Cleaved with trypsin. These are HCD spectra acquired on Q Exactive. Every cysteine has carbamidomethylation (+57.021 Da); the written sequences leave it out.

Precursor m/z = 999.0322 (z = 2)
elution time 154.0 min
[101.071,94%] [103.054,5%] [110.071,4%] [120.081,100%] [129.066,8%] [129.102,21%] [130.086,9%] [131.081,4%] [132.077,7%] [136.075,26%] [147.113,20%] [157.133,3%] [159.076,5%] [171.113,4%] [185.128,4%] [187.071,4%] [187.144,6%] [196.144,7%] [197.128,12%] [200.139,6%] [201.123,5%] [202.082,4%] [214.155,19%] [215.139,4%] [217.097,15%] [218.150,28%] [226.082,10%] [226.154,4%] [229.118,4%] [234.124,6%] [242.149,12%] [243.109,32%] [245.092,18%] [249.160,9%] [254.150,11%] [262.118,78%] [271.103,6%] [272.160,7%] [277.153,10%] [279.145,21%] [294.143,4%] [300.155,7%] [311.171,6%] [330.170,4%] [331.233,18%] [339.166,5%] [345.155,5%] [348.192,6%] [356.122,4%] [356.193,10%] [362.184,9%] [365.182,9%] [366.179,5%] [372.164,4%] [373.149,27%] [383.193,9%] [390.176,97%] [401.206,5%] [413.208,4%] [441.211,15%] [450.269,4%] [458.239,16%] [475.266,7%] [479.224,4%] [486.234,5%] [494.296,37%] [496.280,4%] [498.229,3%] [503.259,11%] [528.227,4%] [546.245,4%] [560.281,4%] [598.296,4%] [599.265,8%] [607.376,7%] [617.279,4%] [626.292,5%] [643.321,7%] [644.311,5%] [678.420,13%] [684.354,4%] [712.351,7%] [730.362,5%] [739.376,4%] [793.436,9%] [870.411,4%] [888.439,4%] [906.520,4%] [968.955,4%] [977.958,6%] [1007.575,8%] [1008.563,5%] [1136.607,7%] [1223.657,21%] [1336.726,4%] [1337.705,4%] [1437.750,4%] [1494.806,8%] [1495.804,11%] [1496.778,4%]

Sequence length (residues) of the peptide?
It has 18 residues.

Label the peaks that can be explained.
147.113 (y1), 218.150 (y2), 331.233 (y3), 494.296 (y4), 607.376 (y5), 678.420 (y6), 793.436 (y7), 906.520 (y8), 1007.575 (y9), 1136.607 (y10), 1223.657 (y11), 1336.726 (y12), 1494.806 (y14), 262.118 (b2), 390.176 (b3), 503.259 (b4), 560.281 (b5), 129.102 (y1-H2O), 130.086 (y1-NH3), 200.139 (y2-H2O), 201.123 (y2-NH3), 245.092 (b2-NH3), 372.164 (b3-H2O), 373.149 (b3-NH3), 486.234 (b4-NH3), 643.321 (b6-H2O), 234.124 (a2), 362.184 (a3), 475.266 (a4), 131.081 (internal GT-CO), 157.133 (internal AI-CO), 159.076 (internal GT), 171.113 (internal IG), 185.128 (internal AI), 187.071 (internal DA), 187.144 (internal TL-CO), 197.128 (internal TL-H2O), 214.155 (internal QI-CO), 215.139 (internal TL), 229.118 (internal LD), 242.149 (internal QI), 243.109 (internal NQ), 249.160 (internal IY-CO), 254.150 (internal IGT-H2O), 272.160 (internal IGT), 277.153 (internal IY), 300.155 (internal LDA), 348.192 (internal AIY), 356.193 (internal NQI), 101.071 (imm. Q), 120.081 (imm. F), 136.075 (imm. Y), 1495.804 (y14 iso1)

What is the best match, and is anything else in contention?
FNQIGTLSETLDAIYLAK (prob. 99%)

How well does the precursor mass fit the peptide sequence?
Calculated m/z: 999.0331; error: -0.9 ppm.

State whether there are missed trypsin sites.
Zero.